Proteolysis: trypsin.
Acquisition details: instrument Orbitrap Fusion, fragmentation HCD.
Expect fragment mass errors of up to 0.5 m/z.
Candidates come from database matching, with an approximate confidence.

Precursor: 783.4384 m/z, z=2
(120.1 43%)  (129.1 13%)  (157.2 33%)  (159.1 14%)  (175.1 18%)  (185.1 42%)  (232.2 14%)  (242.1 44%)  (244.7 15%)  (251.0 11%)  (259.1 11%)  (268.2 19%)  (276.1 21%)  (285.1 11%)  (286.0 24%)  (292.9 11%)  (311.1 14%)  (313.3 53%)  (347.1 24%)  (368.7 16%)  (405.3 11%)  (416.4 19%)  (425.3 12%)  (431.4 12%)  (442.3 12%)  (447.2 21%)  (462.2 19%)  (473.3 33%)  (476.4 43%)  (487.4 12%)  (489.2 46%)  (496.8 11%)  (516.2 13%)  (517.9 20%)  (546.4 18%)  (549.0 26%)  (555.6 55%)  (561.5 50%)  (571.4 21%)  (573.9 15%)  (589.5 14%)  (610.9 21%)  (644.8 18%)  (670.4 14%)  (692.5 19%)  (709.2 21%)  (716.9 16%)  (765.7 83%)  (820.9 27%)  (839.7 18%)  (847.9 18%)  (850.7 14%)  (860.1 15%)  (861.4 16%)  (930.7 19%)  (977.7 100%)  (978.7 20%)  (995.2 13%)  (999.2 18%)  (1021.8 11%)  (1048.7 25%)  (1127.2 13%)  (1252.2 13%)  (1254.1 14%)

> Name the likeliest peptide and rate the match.
ALGAFEPDPLPIIGR
Reliability: confident

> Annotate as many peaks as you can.
120.1 imm(F); 157.2 a_2; 175.1 y_1; 185.1 b_2; 232.2 y_2; 242.1 b_3; 313.3 b_4; 442.3 b_5-18; 489.2 y_9(2+); 555.6 y_5; 561.5 a_6; 571.4 b_6-18; 589.5 b_6; 765.7 y_7; 977.7 y_9; 978.7 y_9 13C

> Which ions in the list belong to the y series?
y1, y2, y5, y7 and y9.